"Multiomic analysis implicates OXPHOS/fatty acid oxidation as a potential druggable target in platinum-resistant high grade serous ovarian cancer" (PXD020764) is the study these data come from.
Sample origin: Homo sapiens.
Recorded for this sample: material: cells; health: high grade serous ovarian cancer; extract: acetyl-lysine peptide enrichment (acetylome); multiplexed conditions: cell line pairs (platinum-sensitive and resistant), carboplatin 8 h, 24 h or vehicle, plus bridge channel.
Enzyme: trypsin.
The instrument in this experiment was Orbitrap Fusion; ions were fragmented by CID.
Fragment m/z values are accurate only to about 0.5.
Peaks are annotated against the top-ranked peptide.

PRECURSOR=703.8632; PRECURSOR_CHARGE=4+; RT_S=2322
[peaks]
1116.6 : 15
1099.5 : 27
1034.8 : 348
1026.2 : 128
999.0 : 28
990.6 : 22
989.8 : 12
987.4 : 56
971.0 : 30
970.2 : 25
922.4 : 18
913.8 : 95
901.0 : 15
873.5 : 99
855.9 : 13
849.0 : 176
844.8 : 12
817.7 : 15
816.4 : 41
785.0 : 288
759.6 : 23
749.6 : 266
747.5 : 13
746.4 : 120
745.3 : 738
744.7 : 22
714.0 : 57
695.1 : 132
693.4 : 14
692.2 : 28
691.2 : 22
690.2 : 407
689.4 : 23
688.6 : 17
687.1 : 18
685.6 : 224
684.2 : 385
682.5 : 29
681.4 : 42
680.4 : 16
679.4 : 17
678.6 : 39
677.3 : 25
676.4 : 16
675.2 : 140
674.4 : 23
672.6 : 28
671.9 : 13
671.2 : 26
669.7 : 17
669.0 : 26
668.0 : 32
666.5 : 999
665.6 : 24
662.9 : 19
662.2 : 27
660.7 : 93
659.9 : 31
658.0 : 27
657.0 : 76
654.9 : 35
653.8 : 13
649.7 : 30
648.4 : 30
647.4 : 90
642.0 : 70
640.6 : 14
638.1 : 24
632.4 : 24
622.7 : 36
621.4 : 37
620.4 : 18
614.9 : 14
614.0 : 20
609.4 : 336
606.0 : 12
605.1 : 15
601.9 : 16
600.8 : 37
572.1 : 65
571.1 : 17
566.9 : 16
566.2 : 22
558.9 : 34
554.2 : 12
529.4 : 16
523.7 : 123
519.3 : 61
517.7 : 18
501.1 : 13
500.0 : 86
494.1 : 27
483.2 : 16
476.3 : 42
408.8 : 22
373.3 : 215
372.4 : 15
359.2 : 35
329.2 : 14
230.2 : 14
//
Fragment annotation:
y3 +SPR: 359.2
y4 +C[Carbamidomethyl]: 519.3
y6 +PE: 745.3
y6^2: 373.3
y7 +A: 816.4
y8 +G: 873.5
y9 +N: 987.4
b8^2: 685.6
b10^2 +GA: 749.6
b11^2 +A: 785.0
b11^3: 523.7
b12^2 +Q: 849.0
b13^2 +E: 913.8
b13^3: 609.4
b14^3 +N: 647.4
b16^2 +GA: 1034.8
b16^3: 690.2
y10-NH3: 1099.5
b15^3 or b2-H2O: 666.5
b2 or b16-H2O^3: 684.2
y6+i: 746.4
Possible sequences:
- [TMT6plex]-K[TMT6plex]PEESLGK[Acetyl]GAAQENGAPEC[Carbamidomethyl]SPR (0.99)
Modified residues: a TMT 6/10/11-plex tag on the N-terminus, a TMT 6/10/11-plex tag on K1, acetylation on K8 and carbamidomethylation on C19 | Calculated mass: 2811.4227 Da | Protein match: Protein Jade-1 (JADE1, Q6IE81) | Protein positions: 373-394